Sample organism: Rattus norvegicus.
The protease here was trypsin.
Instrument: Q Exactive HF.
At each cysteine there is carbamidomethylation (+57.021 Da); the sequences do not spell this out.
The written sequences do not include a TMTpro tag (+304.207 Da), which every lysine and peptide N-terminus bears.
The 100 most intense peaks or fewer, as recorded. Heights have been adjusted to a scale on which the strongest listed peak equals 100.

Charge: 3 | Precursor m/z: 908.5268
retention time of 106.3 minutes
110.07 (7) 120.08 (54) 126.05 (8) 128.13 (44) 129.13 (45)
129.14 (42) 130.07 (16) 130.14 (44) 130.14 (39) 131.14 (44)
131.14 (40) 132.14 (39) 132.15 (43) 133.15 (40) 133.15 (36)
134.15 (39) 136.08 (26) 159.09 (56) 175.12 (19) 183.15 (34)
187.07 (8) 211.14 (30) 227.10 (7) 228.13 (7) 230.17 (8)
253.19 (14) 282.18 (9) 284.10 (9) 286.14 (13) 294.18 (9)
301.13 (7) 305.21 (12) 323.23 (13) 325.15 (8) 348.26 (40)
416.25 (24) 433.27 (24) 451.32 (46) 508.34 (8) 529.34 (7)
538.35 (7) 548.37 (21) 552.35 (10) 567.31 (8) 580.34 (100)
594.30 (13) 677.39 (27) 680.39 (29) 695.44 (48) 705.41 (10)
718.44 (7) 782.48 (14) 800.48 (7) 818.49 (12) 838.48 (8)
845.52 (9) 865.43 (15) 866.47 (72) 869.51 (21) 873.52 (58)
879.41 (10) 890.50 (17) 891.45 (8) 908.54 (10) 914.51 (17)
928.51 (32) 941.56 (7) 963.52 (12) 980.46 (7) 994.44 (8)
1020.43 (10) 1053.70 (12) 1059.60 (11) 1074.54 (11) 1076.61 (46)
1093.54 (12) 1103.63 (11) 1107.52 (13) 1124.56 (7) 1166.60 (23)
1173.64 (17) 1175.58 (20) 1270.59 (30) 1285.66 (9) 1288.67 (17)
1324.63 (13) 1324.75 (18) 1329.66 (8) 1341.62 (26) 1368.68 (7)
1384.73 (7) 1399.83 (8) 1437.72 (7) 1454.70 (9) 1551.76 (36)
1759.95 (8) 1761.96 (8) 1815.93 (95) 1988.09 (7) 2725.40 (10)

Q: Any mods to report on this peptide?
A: No.

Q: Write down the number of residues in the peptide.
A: A total of 19 residues.

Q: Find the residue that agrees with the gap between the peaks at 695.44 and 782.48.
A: The residue matching the gap of 87.04 is serine (S), residue mass 87.03.

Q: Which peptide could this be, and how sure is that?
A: DFLWPLPIIPASSISSPFK
Conf.: 99%

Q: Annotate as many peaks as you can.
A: 120.08 (Imm-F), 128.13 (reporter ion), 129.13 (reporter ion), 129.14 (reporter ion), 130.14 (reporter ion), 130.14 (reporter ion), 131.14 (reporter ion), 131.14 (reporter ion), 132.14 (reporter ion), 132.15 (reporter ion), 133.15 (reporter ion), 133.15 (reporter ion), 134.15 (reporter ion), 159.09 (Imm-W), 282.18 (int(IPA)), 305.21 (intact tag), 451.32 (y1+), 567.31 (b2+), 680.39 (b3+), 695.44 (y3+), 782.48 (y4+), 838.48 (a4+), 866.47 (b4+), 869.51 (y5+), 963.52 (b5+), 1076.61 (b6+), 1324.75 (y10+), 1399.83 (b9+)

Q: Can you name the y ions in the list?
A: y1, y3, y4, y5 and y10.

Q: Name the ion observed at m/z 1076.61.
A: Peak at m/z 1076.61, assigned b6+: the first 6 residues (DFLWPL), charge 1+.

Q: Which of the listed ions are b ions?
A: b2, b3, b4, b5, b6 and b9.